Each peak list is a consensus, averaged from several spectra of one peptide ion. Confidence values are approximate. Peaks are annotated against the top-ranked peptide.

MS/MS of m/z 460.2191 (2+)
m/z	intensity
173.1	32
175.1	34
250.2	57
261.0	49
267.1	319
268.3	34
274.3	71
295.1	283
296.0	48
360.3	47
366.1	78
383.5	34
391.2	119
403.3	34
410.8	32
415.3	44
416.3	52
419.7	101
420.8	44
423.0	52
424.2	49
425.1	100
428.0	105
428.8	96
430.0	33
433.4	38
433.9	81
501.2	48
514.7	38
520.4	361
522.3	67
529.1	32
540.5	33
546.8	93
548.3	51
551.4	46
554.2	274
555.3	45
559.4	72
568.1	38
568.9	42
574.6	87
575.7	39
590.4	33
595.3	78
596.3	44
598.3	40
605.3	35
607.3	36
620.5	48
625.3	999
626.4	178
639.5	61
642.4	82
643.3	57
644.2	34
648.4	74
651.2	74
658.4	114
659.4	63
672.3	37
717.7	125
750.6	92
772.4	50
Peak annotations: 175.1 y1, 267.1 a2, 295.1 b2, 366.1 b3, 391.2 y3, 554.2 y4, 555.3 y4 M+1, 607.3 y5-H2O, 625.3 y5, 626.4 y5 M+1, 772.4 y6
Candidates:
- FFAYTDR (almost certain)
Modified residues: none
Stretches of unproven order: T5-D6

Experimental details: Sample from Schizosaccharomyces pombe. Acquired with CID fragmentation. Fragment masses are of low resolution, good to about 0.5 m/z.